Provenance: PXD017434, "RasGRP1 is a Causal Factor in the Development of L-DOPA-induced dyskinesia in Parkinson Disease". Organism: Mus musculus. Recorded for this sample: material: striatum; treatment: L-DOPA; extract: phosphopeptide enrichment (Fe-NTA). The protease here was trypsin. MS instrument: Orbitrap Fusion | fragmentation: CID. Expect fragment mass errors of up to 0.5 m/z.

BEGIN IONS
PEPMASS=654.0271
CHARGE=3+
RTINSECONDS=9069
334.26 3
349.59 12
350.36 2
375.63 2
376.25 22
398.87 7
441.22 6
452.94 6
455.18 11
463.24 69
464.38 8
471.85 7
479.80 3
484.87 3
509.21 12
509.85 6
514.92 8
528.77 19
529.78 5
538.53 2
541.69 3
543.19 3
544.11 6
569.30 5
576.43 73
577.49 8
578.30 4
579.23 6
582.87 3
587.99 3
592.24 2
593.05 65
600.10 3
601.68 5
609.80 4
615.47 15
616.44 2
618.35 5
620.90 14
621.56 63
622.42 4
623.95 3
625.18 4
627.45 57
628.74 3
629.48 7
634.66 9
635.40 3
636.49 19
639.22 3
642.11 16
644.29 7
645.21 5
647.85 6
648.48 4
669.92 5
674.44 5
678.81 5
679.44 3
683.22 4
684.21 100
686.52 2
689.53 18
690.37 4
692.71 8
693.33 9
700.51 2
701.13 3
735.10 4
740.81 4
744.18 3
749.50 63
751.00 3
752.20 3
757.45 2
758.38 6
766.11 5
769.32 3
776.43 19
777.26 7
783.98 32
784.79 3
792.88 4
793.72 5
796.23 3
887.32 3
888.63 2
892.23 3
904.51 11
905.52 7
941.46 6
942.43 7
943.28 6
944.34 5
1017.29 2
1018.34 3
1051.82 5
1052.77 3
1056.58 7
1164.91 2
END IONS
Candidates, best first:
* [TMT6plex]-RNS[Phospho]ELFQSLISK[TMT6plex] [99%]
Modifications: a TMT 6/10/11-plex tag on the N-terminus, phosphorylation on S3 and a TMT 6/10/11-plex tag on K12
Molecular formula: C78[13C]8H145N20[15N]2O27P
Calculated mass: 1959.0596 Da
Precursor mass error: -0.1 ppm
Backbone bonds with an ion: 8 of 11
From protein: BTB/POZ domain-containing protein KCTD8 (Kctd8, Q50H33)
Organism: Mus musculus
Observed mass: 1959.059 Da
Fragment matches: 376.25 (y1), 463.24 (y2), 576.43 (y3), 689.53 (y4), 776.43 (y5), 904.51 (y6), 582.87 (y8(2+)), 796.23 (b4), 455.18 (b5(2+)), 528.77 (b6(2+)), 593.05 (b7(2+)), 636.49 (b8(2+)), 693.33 (b9(2+)), 749.50 (b10(2+)), 569.30 (b3-H3PO4), 349.59 (b4-H3PO4(2+)), 479.80 (b6-H3PO4(2+)), 627.45 (b8-H2O(2+)), 700.51 (b10-H3PO4(2+)), 783.98 (b11-H2O(2+)), 621.56 (prec-H3PO4(3+)), 464.38 (y2 M+1), 577.49 (y3 M+1), 690.37 (y4 M+1), 777.26 (y5 M+1), 905.52 (y6 M+1)